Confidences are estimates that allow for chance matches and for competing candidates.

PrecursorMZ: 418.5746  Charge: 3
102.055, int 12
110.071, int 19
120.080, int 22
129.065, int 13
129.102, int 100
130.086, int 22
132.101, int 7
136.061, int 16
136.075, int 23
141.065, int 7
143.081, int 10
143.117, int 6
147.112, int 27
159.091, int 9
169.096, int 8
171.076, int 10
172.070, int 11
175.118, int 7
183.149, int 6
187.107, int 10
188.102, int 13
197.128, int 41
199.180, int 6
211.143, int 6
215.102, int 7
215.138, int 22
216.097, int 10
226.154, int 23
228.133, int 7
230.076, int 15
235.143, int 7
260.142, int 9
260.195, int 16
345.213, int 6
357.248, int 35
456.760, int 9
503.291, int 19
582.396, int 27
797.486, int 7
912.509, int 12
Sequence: ELVDNTPKPLK (firm, 99%)
PTMs: none | Formula: C56H96N14O18 | Theoretical neutral mass: 1252.7027 Da | Intensity explained: 45% | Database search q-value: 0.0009 | From protein: Large ribosomal subunit protein bL12 (rplL, P02394) | Protein positions: 88-98 | Protein's organism: Bacillus subtilis
Peak identities:
* 129.102 = y1-H2O+
* 357.248 = y3+
* 582.396 = y5+
* 147.112 = y1+
* 130.086 = y1-NH3+
* 215.138 = a2+
* 260.195 = y2+
* 102.055 = a1+
* 912.509 = y8+
* 456.760 = y8++
* 797.486 = y7+

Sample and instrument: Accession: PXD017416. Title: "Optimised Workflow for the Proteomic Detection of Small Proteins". Taxon: Bacillus subtilis subsp. subtilis str. 168. The sample: strain: 168 trp+; material: cells (intracellular proteins); extract: Lys-C digest; method: Q Exactive, HCD. Fragmentation: HCD.